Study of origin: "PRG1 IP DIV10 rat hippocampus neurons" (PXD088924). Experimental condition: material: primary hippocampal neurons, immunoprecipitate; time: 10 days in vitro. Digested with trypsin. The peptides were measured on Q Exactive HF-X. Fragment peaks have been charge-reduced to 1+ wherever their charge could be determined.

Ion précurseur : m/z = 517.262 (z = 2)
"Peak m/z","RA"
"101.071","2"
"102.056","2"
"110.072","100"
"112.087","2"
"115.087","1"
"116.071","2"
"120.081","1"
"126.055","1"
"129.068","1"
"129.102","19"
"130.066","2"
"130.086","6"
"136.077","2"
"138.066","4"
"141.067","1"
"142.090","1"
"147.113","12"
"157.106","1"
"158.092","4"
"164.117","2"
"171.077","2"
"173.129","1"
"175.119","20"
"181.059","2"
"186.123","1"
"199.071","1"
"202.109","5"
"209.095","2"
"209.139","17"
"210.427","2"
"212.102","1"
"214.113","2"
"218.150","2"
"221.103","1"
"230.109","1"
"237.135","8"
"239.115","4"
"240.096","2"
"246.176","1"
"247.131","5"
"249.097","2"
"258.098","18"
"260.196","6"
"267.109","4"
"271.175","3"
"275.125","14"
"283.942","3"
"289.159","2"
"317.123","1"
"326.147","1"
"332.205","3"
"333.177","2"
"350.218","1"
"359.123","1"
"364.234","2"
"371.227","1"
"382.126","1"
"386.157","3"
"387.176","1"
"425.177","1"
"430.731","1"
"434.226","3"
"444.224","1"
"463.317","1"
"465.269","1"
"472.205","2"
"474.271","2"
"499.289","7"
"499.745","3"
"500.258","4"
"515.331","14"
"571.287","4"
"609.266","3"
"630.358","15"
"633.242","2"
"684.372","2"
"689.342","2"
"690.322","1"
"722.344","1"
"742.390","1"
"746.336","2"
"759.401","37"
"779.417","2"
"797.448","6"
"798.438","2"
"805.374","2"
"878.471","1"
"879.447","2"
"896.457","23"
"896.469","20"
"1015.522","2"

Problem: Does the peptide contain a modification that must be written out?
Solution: No, none to report.

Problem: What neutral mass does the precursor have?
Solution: 1032.509 Da, calculated as (m/z − 1.00728) × 2.

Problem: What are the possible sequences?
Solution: {"HHEDNLLR": 0.99}

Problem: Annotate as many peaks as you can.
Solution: {"E immonium": 102.056, "H immonium": 110.072, "R-NH3 immonium": 112.087, "y1-NH3+": 158.092, "y1+": 175.119, "internal-HE-CO": 239.115, "a2+": 247.131, "internal-HE-H2O": 249.097, "internal-HE": 267.109, "y2-NH3+": 271.175, "b2+": 275.125, "b5++": 317.123, "internal-EDN": 359.123, "b3-H2O+": 386.157, "internal-EDNL": 472.205, "y4+": 515.331, "y5+": 630.358, "b5+": 633.242, "y6+": 759.401, "y7+": 896.457}

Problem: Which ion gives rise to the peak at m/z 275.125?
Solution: m/z 275.125 is identified as b2+, representing the first 2 residues (HH), charge 1+.